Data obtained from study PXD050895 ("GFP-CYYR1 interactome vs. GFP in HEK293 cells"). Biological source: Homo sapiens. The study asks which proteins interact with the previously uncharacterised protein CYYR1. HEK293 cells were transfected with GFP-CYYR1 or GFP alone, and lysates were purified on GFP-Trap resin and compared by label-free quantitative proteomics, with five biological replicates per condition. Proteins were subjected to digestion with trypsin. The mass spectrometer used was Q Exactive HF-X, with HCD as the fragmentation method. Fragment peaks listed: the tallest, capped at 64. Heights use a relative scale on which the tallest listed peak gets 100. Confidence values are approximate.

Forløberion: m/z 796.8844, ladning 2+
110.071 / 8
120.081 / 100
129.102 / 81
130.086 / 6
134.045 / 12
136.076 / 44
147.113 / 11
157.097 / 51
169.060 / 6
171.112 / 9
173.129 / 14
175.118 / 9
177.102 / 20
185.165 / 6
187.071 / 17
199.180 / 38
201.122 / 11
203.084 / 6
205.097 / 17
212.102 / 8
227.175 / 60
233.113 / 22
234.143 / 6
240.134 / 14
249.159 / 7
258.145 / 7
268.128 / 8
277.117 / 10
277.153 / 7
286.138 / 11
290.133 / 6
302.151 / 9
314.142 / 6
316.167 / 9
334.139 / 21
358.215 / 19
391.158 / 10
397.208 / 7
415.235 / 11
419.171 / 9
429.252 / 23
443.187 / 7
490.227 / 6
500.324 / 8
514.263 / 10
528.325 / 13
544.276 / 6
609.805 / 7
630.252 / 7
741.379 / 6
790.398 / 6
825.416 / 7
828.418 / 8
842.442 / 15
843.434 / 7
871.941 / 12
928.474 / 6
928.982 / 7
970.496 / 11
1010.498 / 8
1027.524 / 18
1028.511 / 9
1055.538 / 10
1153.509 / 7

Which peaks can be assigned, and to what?
ion	m/z
y1	134.045
y2	233.113
y3	290.133
y4	419.171
b2	227.175
b3	358.215
b4	429.252
b5	528.325
b8	842.442
b9	970.496
b10	1027.524
b8-NH3	825.416
b10-NH3	1010.498
a2	199.180
a5	500.324
EGV-H2O internal	268.128
EGV internal	286.138
MAV internal	302.151
LMA internal	316.167
GFE internal	334.139
GFEG internal	391.158
LMAV internal	415.235
ENAQ internal	443.187
immonium F	120.081

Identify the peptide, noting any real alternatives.
LLMAVENAQGFEGVD (confidence 99%)